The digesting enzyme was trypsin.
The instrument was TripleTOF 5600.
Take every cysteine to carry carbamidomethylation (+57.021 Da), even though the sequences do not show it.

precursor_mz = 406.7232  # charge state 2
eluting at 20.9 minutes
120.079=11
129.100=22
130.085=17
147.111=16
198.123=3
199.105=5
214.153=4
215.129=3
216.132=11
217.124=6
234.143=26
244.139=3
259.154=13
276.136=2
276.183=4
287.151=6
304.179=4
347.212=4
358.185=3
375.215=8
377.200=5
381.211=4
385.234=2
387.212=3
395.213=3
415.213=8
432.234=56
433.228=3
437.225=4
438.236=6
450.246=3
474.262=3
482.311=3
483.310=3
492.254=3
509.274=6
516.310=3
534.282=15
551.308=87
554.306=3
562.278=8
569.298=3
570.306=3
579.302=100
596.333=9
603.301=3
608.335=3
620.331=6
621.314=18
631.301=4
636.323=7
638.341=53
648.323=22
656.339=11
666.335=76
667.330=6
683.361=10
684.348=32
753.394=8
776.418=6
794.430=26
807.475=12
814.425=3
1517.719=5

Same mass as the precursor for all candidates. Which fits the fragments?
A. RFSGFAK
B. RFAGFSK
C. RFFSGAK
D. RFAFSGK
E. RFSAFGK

B
Match counts for b and y ions: 5 for A, 11 for B, 5 for C, 7 for D and 5 for E.

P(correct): 0.99
Explained peaks: {"120.079": "immonium F", "130.085": "y(1)-NH3", "147.111": "y(1)", "216.132": "y(2)-H2O", "234.143": "y(2)", "276.136": "internal-FAG", "276.183": "a(2)", "287.151": "b(2)-NH3", "304.179": "b(2)", "347.212": "a(3)", "358.185": "b(3)-NH3", "375.215": "b(3)", "381.211": "y(3)", "415.213": "b(4)-NH3", "432.234": "b(4)", "438.236": "y(4)", "492.254": "y(5)-NH3", "509.274": "y(5)", "551.308": "a(5)", "562.278": "b(5)-NH3", "579.302": "b(5)", "638.341": "y(6)-H2O", "648.323": "b(6)-H2O", "656.339": "y(6)", "666.335": "b(6)"}